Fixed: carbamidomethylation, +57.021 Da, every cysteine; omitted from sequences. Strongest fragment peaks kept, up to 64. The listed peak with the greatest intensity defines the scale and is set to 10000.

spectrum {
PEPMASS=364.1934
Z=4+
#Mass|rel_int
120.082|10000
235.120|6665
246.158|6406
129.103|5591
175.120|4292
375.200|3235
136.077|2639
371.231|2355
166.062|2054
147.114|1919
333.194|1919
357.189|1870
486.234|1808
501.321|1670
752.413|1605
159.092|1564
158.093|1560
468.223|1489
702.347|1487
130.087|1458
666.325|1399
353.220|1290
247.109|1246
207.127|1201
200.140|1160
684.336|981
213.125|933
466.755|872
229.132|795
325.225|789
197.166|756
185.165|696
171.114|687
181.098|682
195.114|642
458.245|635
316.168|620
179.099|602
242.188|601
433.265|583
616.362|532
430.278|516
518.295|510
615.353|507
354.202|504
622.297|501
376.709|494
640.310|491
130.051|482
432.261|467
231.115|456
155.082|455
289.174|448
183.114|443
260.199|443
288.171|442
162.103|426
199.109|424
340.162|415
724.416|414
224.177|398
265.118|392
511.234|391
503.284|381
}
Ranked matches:
- KIEFPHPTEEAR: 0.99
PTMs: none
Chemical formula: C65H100N18O20
Mass error: +5.7 ppm
Measured neutral mass: 1452.744 Da
Ions assigned: immonium F (120.082); PH internal (235.120); y2+ (246.158); y1+ (175.120); y3+ (375.200); b3+ (371.231); y3-H2O+ (357.189); y4-H2O+ (486.234); b6+ (752.413); y1-NH3+ (158.093); y6+ (702.347); b3-H2O+ (353.220); PH-CO internal (207.127); y6-H2O+ (684.336); b8-H2O++ (466.755); y2-NH3+ (229.132); PT-CO internal (171.114); PT-H2O internal (181.098); y3-H2O++ (179.099); b2+ (242.188); b4+ (518.295); b5+ (615.353); b3-NH3+ (354.202); b6++ (376.709); PT internal (199.109); a6+ (724.416); b2-H2O+ (224.177); EFPH internal (511.234)

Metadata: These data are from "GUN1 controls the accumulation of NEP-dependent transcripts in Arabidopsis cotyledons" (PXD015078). The origin of the sample is Arabidopsis thaliana. Enzymatic digestion was performed using trypsin. Recorded on Q Exactive.